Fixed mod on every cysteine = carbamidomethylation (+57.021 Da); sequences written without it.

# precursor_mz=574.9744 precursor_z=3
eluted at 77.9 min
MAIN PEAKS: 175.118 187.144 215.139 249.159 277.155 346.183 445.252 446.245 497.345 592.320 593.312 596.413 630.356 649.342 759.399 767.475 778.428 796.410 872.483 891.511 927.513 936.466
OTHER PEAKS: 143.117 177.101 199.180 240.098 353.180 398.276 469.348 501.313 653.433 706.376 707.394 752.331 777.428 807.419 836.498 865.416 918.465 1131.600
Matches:
  KIGVVVGNCFGFVGNR | 0.99
Mods: only the fixed ones; Theoretical neutral mass: 1721.9035 Da; Explained intensity: 38%; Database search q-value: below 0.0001; Source protein: Peroxisomal bifunctional enzyme (EHHADH, Q08426); Protein positions: 468-483; Taxon: Homo sapiens; Precursor neutral mass: 1721.901 Da; Stretches of unproven order: K1-V4, G14-N15
Matched peaks: 175.118 -> y1; 346.183 -> y3; 398.276 -> b4; 445.252 -> y4; 469.348 -> a5; 497.345 -> b5; 592.320 -> y5; 596.413 -> b6; 649.342 -> y6; 653.433 -> b7; 767.475 -> b8; 796.410 -> y7; 927.513 -> b9; 1131.600 -> b11

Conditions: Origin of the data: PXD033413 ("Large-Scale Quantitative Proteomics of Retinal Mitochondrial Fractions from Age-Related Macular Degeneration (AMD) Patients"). Source species: Homo sapiens. The sample: material: retinal pigment epithelium, organelle-enriched fraction; clinical group: no AMD (Minnesota Grading System stage 1). Enzyme used for proteolysis: trypsin. Instrument: Orbitrap Fusion Lumos.